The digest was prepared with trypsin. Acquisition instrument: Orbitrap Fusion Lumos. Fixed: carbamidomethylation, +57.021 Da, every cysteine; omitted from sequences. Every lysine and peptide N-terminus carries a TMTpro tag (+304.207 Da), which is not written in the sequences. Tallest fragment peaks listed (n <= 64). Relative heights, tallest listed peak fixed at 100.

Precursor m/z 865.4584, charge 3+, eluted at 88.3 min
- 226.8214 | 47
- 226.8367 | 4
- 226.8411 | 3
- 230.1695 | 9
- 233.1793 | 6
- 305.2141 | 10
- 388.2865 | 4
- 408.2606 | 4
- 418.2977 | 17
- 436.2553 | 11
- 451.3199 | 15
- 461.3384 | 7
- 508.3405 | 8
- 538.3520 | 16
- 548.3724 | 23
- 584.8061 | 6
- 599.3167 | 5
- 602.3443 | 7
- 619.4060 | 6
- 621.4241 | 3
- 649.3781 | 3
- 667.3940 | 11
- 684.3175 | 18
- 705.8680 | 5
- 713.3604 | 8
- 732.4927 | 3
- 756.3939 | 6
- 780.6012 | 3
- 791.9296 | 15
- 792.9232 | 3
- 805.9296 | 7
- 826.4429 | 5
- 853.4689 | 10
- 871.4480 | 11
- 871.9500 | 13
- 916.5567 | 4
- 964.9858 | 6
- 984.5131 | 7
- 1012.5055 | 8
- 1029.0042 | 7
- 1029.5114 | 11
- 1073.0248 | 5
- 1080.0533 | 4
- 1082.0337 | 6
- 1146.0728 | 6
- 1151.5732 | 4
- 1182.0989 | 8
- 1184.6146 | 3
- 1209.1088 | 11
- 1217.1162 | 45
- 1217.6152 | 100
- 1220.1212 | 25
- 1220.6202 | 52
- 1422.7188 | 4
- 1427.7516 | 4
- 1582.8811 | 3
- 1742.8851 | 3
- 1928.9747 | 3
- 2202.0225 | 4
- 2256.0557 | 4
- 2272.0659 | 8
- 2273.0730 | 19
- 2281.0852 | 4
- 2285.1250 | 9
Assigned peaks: whole tag 305.2141; a1 408.2606; b1 436.2553; y1 451.3199; y2 538.3520; b7^2 584.8061; b2 599.3167; y3-18 649.3781; y3 667.3940; b9^2 705.8680; b3 713.3604; b10^2 756.3939; y10^2 791.9296; b11^2 805.9296; b4 826.4429; y4 853.4689; b12^2 871.4480; b12^2 13C 871.9500; y5 984.5131; b6 1012.5055; b14^2 1029.0042; b14^2 13C 1029.5114; y15^2 1080.0533; b7-17 1151.5732; y7 1184.6146
Possible sequences: {"MYNIADRLETVMWESK": "high, 99%"}
Error: +0.2 ppm
Share of listed intensity explained: 29%
Bond coverage: 13 of 15
Precursor neutral mass: 2593.353 Da
Order not shown by the fragments: A5-D6, L8-E9